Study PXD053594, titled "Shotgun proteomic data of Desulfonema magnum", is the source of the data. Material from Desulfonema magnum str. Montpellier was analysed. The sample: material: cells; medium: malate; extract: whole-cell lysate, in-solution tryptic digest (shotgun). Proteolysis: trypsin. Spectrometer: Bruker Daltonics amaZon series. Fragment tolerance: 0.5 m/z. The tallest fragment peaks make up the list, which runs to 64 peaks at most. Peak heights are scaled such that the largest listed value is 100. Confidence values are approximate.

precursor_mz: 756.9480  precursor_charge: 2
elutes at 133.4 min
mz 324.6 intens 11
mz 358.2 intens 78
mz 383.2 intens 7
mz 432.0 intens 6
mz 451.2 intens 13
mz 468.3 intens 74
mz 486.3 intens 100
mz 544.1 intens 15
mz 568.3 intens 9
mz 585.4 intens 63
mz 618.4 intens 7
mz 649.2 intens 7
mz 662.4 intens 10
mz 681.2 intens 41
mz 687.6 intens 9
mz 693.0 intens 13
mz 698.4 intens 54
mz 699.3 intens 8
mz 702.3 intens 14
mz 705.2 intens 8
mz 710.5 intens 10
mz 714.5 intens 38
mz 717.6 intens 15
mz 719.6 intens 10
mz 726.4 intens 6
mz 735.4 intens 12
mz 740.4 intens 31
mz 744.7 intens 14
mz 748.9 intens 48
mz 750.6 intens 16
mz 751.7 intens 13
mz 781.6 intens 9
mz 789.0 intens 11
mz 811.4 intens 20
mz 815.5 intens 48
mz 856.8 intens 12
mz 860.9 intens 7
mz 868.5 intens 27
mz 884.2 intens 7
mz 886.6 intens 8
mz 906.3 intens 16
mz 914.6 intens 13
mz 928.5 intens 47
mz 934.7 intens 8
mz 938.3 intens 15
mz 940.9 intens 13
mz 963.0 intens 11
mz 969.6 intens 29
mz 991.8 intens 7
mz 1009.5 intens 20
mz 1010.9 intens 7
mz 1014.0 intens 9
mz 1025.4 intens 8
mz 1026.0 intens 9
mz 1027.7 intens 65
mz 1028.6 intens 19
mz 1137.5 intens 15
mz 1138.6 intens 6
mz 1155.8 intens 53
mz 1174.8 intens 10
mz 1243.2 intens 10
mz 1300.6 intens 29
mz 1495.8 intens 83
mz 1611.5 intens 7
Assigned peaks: {"358.2": "y3", "486.3": "y4", "585.4": "y5", "698.4": "y6", "811.4": "y7", "868.5": "y8", "969.6": "y9", "1300.6": "y12", "544.1": "b5", "702.3": "b7", "815.5": "b8", "928.5": "b9", "1027.7": "b10", "1155.8": "b11", "468.3": "y4-H2O", "568.3": "y5-NH3", "1137.5": "b11-H2O", "748.9": "precursor-NH3²⁺", "699.3": "y6 13C", "1028.6": "b10 13C"}
First choice: LVSMITGILVQPNK
How sure: 99%
Calculated mass: 1511.8745 Da
Precursor mass error: +4.6 ppm
Intensity explained: 57%
Source protein: 2-isopropylmalate synthase (leuA, A0A975GL81)
Location: 279-292
Precursor neutral mass: 1511.881 Da
Order not fixed by the main ion series: L1-V2, S3-I5, P12-K14